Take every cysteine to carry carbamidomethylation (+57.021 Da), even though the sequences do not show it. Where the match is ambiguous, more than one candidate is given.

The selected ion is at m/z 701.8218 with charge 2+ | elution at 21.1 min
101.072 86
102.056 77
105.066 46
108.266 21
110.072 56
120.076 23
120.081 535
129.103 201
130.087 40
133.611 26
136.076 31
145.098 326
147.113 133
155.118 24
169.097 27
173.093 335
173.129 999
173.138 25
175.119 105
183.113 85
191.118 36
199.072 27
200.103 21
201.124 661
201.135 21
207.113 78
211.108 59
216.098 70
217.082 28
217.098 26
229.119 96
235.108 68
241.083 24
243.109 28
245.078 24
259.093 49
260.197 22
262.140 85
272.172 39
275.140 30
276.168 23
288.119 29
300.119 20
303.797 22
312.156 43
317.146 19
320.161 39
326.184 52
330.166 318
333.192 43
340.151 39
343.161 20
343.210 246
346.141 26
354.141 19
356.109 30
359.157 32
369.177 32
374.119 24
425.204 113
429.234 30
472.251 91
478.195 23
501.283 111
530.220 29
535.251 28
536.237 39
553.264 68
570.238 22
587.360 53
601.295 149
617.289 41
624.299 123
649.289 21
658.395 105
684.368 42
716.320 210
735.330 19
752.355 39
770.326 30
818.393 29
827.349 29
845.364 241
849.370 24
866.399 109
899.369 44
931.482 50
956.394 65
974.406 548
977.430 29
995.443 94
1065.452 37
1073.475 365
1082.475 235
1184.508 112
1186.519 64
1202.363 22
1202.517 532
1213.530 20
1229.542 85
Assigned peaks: 175.12 -> y(1) +R, 343.21 -> y(3) +PA, 472.25 -> y(4) +E, 601.30 -> y(5) +E, 716.32 -> y(6) +D, 845.36 -> y(7) +Q[+0.9840], 974.41 -> y(8) +E, 1073.48 -> y(9) +V, 1202.52 -> y(10) +E, 201.12 -> b(2) +TV, 330.17 -> b(3) +E, 429.23 -> b(4) +V, 326.18 -> y(3)-NH3, 827.35 -> y(7)-H2O, 956.39 -> y(8)-H2O, 1184.51 -> y(10)-H2O, 183.11 -> b(2)-H2O, 312.16 -> b(3)-H2O, 173.13 -> a(2), 169.10 -> int. PA, 211.11 -> int. VE-H2O, 217.08 -> int. Q[+0.9840]D-CO, 229.12 -> int. VE, 241.08 -> int. EQ[+0.9840]-H2O, 245.08 -> int. Q[+0.9840]D, 259.09 -> int. EQ[+0.9840], 356.11 -> int. EQ[+0.9840]D-H2O, 374.12 -> int. EQ[+0.9840]D, 102.06 -> imm E
Ranking: {"TVEVEQ[+0.9840]DEEPAR": "secure, 99%"}
Mods: deamidation on Q6
Precursor error: +2.2 ppm
Bonds covered: 9 of 11
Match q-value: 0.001
From protein: Uncharacterized protein LOC116287130 isoform X1 (LOC116287130, A0A6P8HAV6)
Measured neutral mass: 1401.629 Da
Order taken from the database: T1-V2, P10-A11

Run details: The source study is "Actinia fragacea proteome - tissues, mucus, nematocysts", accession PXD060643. Organism(s): Actinia fragacea. Conditions of this sample: extract: SDT buffer protein extract, trypsin digest. Peptides were produced with trypsin as the protease. Instrument = Q Exactive HF; fragmentation = HCD.